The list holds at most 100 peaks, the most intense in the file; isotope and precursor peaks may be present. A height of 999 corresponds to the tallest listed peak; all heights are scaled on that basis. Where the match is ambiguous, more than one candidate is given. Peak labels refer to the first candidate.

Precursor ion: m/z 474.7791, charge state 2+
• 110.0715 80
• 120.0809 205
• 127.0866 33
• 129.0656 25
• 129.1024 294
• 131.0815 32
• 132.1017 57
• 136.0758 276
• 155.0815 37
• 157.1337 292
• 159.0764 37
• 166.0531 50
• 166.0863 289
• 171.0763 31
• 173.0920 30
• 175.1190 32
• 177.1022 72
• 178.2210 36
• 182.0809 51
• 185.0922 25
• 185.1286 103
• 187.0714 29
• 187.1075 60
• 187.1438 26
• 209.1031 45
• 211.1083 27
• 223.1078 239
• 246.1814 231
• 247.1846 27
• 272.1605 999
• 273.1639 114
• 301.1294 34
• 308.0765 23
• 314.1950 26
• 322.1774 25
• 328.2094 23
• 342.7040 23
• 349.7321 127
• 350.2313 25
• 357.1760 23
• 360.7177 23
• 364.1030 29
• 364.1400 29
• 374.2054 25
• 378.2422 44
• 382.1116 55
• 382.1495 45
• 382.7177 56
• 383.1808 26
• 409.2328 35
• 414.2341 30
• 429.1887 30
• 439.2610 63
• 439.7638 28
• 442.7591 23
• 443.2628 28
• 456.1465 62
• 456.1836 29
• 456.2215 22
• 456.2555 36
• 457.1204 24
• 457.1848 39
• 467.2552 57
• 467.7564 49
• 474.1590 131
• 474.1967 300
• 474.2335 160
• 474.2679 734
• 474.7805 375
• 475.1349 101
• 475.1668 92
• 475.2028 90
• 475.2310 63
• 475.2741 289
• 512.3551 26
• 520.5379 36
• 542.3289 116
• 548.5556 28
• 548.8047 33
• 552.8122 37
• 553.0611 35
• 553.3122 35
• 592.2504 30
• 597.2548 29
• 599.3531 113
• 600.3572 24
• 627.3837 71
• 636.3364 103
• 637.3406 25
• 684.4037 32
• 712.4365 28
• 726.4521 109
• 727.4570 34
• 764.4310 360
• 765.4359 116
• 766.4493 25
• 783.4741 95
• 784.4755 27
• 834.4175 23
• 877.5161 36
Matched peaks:
* 120.08 = F immonium
* 157.13 = a2
* 166.09 = y1
* 185.13 = b2
* 223.11 = y2
* 314.20 = b6²⁺
* 322.18 = y3
* 374.21 = y7-NH3²⁺
* 382.72 = y7²⁺
* 414.23 = KADV internal
* 439.26 = y8²⁺
* 439.76 = y8²⁺ isotope
* 443.26 = KKAD internal
* 474.78 = prec²⁺
* 512.36 = b5
* 627.38 = b6
* 636.34 = y6
* 637.34 = y6 isotope
* 726.45 = b7
* 727.46 = b7 isotope
* 764.43 = y7
* 765.44 = y7 isotope
* 766.45 = b8-NH3
* 783.47 = b8
* 784.48 = b8 isotope
* 877.52 = y8
Putative peptide: ALKKADVGF
ID confidence: 99%
Mass error: -0.4 ppm
Intensity explained: 31%
Cleavages seen: 7 of 8
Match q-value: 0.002
Order not fixed by the main ion series: K4-A5

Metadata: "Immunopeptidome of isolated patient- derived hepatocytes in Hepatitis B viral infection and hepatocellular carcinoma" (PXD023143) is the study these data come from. This one is from Homo sapiens. Recorded for this sample: extract: HLA-I bound peptides (immunoprecipitation). No protease was added before measurement. Spectra were acquired by HCD fragmentation; the instrument was Orbitrap Fusion Lumos.